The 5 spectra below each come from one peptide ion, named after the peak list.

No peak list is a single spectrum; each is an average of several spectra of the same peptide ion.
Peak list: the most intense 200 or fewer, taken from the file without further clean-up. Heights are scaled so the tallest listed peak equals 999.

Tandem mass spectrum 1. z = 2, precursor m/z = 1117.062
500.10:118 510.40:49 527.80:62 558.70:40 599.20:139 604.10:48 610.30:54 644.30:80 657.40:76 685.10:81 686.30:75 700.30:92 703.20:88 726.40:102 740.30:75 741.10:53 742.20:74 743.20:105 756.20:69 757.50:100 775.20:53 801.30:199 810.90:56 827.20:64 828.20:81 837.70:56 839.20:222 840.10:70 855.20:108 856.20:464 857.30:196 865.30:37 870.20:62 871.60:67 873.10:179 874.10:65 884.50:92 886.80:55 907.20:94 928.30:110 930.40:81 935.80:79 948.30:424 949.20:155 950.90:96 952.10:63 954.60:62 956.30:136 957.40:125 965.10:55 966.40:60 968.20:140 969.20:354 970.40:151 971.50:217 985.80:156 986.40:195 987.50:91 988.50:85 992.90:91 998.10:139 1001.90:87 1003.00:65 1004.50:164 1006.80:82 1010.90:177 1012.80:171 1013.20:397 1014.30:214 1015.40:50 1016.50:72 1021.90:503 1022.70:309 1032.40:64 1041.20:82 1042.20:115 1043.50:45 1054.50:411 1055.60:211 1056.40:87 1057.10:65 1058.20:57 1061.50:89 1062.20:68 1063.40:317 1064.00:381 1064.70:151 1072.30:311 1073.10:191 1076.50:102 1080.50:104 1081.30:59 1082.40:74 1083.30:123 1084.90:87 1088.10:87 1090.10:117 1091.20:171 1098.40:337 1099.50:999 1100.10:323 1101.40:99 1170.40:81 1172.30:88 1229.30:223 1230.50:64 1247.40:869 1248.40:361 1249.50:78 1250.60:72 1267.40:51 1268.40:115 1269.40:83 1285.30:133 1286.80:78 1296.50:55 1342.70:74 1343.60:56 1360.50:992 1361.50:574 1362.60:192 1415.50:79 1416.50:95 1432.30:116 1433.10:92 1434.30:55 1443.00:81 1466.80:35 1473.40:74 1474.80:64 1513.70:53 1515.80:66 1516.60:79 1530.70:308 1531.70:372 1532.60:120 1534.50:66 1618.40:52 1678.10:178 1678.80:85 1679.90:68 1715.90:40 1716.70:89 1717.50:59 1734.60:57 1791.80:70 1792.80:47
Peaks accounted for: 1360.50 y13 | 1247.40 y12 | 1361.50 y13 isotope | 1021.90 b19(2+) | 856.20 b8-NH3 | 948.30 y9 | 1248.40 y12 isotope | 1098.40 b10-NH3 | 1530.70 y15 | 801.30 y8 | 857.30 b8-NH3 isotope | 986.40 b9 | 1010.90 y19(2+) | 949.20 y9 isotope | 599.20 y6 | 500.10 y5 | 743.20 b7-NH3 | 700.30 y7 | 987.50 b9 isotope | 1716.70 b16-NH3 | 1061.50 y10 | 703.20 b6 | 1516.60 b14-NH3 | 1415.50 b13-NH3 | 742.20 b7-H2O | 1791.80 y17 | 1717.50 b16-NH3 isotope | 1792.80 y17 isotope
Peptide candidates: {"VINDNFGIIEGLM[+15.9949]TTVHATTA": "99%"}
Modified residues: oxidation on M13 | Formula: C97H157N25O33S | Protein: Glyceraldehyde-3-phosphate dehydrogenase A (gapA, P0A9B2) | Taxon: Escherichia coli

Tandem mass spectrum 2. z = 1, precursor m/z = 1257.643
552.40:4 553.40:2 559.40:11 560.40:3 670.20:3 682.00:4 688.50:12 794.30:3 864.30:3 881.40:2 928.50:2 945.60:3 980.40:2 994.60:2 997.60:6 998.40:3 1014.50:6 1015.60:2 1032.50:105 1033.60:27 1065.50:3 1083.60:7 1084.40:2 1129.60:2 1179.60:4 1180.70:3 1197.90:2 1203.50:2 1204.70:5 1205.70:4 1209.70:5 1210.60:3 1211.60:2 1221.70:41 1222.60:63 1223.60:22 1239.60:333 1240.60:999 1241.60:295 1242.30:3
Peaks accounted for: 1240.60 p-NH3 | 1239.60 p-H2O | 1032.50 y9 | 1033.60 y9 isotope
Peptide candidates: {"QPSQEELSIAR": "90%"}
Modified residues: none | Formula: C52H88N16O20 | Protein: NAD(P)H dehydrogenase (quinone) (wrbA, P0A8G6) | Taxon: Escherichia coli

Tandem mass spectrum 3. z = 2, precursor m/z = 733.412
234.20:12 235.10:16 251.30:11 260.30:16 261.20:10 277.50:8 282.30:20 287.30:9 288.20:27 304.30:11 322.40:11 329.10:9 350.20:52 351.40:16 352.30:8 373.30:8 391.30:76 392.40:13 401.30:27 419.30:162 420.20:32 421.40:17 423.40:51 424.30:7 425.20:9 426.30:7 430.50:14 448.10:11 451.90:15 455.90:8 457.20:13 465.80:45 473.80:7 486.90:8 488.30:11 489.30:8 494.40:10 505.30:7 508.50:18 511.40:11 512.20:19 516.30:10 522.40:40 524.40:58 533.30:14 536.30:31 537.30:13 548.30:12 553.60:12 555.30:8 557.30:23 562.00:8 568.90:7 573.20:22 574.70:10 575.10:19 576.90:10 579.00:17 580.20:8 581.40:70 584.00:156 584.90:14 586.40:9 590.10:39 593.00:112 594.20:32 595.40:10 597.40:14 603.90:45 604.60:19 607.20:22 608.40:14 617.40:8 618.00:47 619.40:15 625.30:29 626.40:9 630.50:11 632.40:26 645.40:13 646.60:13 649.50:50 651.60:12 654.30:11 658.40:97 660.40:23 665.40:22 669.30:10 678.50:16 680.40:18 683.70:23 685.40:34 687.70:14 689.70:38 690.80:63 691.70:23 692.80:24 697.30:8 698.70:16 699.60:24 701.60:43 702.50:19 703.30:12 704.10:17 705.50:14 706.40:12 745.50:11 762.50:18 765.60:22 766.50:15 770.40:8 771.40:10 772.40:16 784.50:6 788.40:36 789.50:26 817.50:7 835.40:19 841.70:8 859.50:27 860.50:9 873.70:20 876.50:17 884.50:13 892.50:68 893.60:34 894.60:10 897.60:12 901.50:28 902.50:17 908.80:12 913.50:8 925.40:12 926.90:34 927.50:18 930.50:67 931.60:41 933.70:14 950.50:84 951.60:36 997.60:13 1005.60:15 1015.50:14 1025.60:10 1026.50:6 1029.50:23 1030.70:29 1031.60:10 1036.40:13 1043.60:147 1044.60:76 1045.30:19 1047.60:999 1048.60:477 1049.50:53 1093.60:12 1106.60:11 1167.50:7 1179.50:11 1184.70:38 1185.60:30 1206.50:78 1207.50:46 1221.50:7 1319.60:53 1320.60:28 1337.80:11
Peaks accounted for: 1047.60 y10 | 1048.60 y10 isotope | 419.30 b4 | 584.00 y11-H2O(2+) | 1043.60 b11 | 593.00 y11(2+) | 950.50 y9 | 1206.50 b12 | 391.30 a4 | 1044.60 b11 isotope | 930.50 b10 | 524.40 y10(2+) | 1319.60 b13 | 423.40 y3 | 649.50 y12(2+) | 1207.50 b12 isotope | 931.60 b10 isotope | 1184.70 y11 | 788.40 b8 | 951.60 y9 isotope | 420.20 b4 isotope | 536.30 y4 | 1185.60 y11 isotope | 1320.60 b13 isotope | 859.50 b9 | 401.30 b4-H2O | 1029.50 y10-H2O | 765.60 y7 | 573.20 b6 | 282.30 b3 | 537.30 y4 isotope | 860.50 b9 isotope | 424.30 y3 isotope
Peptide candidates: {"PALHPGQSAAIYLK": "99%"}
Modified residues: none | Formula: C68H108N18O18 | Protein: Phenylalanine--tRNA ligase beta subunit (pheT, P07395) | Taxon: Escherichia coli

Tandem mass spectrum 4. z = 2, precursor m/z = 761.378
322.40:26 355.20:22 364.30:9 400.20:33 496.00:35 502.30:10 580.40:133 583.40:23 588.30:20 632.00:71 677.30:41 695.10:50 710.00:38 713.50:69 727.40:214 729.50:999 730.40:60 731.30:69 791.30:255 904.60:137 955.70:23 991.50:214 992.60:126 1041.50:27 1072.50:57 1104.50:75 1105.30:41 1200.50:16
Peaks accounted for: 791.30 y6 | 991.50 y8 | 904.60 y7 | 992.60 y8 isotope | 1104.50 y9 | 632.00 y11(2+) | 713.50 b8-H2O | 731.30 b8 | 1072.50 b11 | 1105.30 y9 isotope | 400.20 b5-H2O | 1200.50 b12
Peptide candidates: {"TGTGTLSIFGHQM[+15.9949]R": "99%"}
Modified residues: oxidation on M13 | Formula: C64H104N20O21S | Protein: Thymidylate synthase (thyA, P0A884) | Taxon: Escherichia coli

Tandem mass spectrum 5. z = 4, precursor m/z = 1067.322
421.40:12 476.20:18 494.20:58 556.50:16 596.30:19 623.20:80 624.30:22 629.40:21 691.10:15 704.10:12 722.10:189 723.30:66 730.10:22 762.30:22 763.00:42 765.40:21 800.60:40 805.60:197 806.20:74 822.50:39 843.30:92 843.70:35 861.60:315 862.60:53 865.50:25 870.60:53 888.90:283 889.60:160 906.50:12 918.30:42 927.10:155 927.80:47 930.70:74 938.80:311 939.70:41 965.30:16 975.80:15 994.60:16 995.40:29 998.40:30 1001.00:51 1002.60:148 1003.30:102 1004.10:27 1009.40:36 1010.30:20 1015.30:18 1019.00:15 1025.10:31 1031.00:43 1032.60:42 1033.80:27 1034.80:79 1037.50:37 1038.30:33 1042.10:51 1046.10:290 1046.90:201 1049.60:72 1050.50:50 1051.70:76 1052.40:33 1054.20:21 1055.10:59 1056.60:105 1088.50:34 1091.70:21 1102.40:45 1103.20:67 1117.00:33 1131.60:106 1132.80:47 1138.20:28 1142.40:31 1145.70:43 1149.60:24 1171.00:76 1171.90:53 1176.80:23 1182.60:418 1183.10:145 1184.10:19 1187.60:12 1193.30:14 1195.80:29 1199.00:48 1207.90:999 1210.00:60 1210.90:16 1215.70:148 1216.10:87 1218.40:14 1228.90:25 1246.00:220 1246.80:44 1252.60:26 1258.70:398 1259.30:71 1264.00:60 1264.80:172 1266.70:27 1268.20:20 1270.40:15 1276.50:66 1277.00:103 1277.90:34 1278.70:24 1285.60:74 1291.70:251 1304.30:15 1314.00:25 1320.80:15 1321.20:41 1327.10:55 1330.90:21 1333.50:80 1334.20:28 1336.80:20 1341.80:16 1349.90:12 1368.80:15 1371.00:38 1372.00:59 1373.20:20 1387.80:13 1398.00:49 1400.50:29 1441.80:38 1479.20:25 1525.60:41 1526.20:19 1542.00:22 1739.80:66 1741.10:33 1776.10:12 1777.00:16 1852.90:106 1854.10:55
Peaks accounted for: 1207.90 y22(2+) | 1182.60 y34(3+) | 1258.70 y36(3+) | 861.60 b18-H2O(2+) | 938.80 y17(2+) | 1046.10 y19(2+) | 888.90 y16(2+) | 1291.70 y37(3+) | 1246.00 b25(2+) | 805.60 y22(3+) | 722.10 b7 | 927.10 b19(2+) | 1002.60 y18(2+) | 1215.70 y35(3+) | 1852.90 b19 | 843.30 y23(3+) | 623.20 b6 | 1739.80 b18 | 494.20 b5 | 1854.10 b19 isotope | 1145.70 b12 | 624.30 b6 isotope
Peptide candidates: {"Q[-17.0265]PGEVEVPVIGGHSGVTILPLLSQVPGVSFTEQEVADLTKR": "99%"}
Modified residues: cyclisation to pyroglutamate on Q1 | Formula: C191H309N49O61 | Protein: Malate dehydrogenase (mdh, P61889) | Taxon: Escherichia coli

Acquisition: Organism of origin: Escherichia coli. Fragmentation by CID. Fragment tolerance: 0.5 m/z.